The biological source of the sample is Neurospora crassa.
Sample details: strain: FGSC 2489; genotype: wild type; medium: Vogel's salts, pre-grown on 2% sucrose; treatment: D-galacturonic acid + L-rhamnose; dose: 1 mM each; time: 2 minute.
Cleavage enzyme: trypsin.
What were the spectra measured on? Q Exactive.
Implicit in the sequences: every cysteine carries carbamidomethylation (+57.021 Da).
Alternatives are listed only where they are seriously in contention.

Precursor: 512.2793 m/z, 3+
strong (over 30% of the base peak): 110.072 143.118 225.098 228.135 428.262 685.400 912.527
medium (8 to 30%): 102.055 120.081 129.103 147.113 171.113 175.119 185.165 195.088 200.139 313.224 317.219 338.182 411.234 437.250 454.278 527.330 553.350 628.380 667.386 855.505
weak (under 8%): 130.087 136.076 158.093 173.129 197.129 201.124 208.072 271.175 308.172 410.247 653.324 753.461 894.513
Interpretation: SHLVTDESLVHGLK
Certainty: near certain
Alternative assignments: none
PTMs: none; Elemental formula: C67H111N19O22; Calculated monoisotopic mass: 1533.8151 Da; Error: +0.6 ppm; Intensity explained: 28%; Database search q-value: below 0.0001; Source protein: asparaginase (NCU03768, V5ILF4); Location: 573-586; Protein's organism: Neurospora crassa
Assignments: Imm-E (102.055), Imm-H (110.072), y1-H2O (129.103), y1-NH3 (130.087), y1 (147.113), b2 (225.098), int(HGL) (308.172), y3 (317.219), b3 (338.182), b4 (437.250), y4 (454.278), y5 (553.350), b6 (653.324), y7 (753.461)